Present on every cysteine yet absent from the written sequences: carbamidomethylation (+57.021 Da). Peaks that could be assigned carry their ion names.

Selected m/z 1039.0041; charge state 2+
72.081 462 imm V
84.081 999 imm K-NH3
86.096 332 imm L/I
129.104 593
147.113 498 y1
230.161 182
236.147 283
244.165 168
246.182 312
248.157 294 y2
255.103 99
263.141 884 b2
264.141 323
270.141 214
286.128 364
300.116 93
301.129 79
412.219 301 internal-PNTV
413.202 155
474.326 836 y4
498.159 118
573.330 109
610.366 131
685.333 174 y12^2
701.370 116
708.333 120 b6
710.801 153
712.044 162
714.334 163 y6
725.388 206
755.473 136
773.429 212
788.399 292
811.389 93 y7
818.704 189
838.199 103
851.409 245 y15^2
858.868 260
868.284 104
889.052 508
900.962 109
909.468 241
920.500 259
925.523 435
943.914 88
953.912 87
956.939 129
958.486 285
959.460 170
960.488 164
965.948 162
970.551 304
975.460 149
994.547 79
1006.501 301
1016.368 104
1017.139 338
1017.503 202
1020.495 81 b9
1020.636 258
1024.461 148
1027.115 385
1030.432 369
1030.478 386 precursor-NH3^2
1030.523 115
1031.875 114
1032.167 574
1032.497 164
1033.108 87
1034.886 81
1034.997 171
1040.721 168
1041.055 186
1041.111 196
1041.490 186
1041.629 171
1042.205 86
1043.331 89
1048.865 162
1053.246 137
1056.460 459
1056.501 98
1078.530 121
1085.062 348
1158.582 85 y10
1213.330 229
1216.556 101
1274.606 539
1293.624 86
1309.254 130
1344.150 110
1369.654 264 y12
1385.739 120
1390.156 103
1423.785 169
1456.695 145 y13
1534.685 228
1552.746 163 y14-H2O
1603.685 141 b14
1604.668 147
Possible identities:
- VYLMNSPNTVFPSDIITK and a potassium ion in place of a proton (+37.956 Da), position not fixed by the fragments [fairly high]
Measured neutral mass: 2075.994 Da

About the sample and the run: The proteins underwent trypsin digestion. The peptide ions were fragmented by CID.